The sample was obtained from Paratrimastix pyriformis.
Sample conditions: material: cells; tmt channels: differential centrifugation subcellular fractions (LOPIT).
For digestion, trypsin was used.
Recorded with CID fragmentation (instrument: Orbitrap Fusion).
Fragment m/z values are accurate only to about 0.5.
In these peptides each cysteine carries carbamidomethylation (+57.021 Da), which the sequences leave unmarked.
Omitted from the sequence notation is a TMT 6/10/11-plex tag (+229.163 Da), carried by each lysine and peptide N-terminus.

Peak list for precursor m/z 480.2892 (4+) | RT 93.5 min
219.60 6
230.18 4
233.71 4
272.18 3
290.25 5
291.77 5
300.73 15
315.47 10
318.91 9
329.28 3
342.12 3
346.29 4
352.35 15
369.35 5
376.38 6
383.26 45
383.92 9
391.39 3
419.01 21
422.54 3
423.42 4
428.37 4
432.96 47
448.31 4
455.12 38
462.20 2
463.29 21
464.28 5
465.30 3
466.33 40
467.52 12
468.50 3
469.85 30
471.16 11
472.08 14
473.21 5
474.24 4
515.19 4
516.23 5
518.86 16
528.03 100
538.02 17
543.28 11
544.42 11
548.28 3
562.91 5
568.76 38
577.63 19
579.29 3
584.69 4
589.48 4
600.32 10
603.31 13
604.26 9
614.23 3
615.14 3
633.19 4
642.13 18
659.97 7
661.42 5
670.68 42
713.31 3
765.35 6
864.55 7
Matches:
1. VHLGEVPIMLHSK - high
Modified residues: only the fixed ones | Theoretical neutral mass: 1917.1276 Da | Precursor mass error: +0.1 ppm | Explained intensity: 61% | Bonds covered: 11 of 12 | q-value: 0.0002 | Protein match: DNA-directed RNA polymerase subunit beta (PAPYR_7509, A0ABQ8UHD9) | Protein positions: 149-161 | Organism: Paratrimastix pyriformis
Assigned peaks: 376.38 [y1+] | 463.29 [y2+] | 600.32 [y3+] | 300.73 [y3++] | 713.31 [y4+] | 528.03 [y7++] | 352.35 [y7+++] | 577.63 [y8++] | 642.13 [y9++] | 670.68 [y10++] | 329.28 [b1+] | 466.33 [b2+] | 579.29 [b3+] | 318.91 [b4++] | 765.35 [b5+] | 383.26 [b5++] | 864.55 [b6+] | 432.96 [b6++] | 538.02 [b8++] | 603.31 [b9++] | 659.97 [b10++] | 518.86 [y7-H2O++] | 448.31 [b2-H2O+] | 464.28 [y2+ isotope] | 467.52 [b2+ isotope]